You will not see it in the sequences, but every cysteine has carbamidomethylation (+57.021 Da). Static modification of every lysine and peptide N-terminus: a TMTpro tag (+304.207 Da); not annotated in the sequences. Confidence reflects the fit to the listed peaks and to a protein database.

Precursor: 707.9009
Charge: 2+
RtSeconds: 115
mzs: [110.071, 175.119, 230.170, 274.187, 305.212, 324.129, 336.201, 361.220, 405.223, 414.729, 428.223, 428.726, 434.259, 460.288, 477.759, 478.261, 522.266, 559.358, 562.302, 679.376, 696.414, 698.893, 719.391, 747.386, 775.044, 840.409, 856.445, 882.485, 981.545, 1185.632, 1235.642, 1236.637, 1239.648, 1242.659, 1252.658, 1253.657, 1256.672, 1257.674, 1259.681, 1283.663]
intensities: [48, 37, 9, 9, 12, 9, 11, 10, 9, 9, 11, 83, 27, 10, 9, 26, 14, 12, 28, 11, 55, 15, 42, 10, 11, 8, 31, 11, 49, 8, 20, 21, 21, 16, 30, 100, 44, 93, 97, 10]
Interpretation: EVGEHVVSVR, probability 99%
Mods: only the fixed ones; Elemental formula: C55[13C]7H104N16[15N]2O19; Theoretical neutral mass: 1413.7901 Da; Precursor mass error: -2.0 ppm; Backbone bonds with an ion: 8 of 9; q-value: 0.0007; From protein: Filamin-C (FLNC, Q14315); Protein positions: 2009-2018; Precursor neutral mass: 1413.787 Da; Order not fixed by the main ion series: G3-E4
Peak identities:
  428.726 b5^2+
  696.414 y6
  981.545 y9
  110.071 immonium H
  719.391 b4
  175.119 y1
  856.445 b5
  562.302 b8-H2O^2+
  434.259 b1
  478.261 b6^2+
  698.893 parent-H2O^2+
  305.212 cleaved tag
  559.358 y5
  336.201 int(HVV)
  882.485 y8
  460.288 y4
  361.220 y3
  324.129 int(GEH)
  274.187 y2

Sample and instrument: The sample comes from Homo sapiens. Conditions of this sample: run type: fraction series; material: spinal cord tissue; extract: high-pH reversed-phase peptide fraction; fraction: 54. Protein cleavage by trypsin. Spectra from Orbitrap Astral, fragmentation method HCD.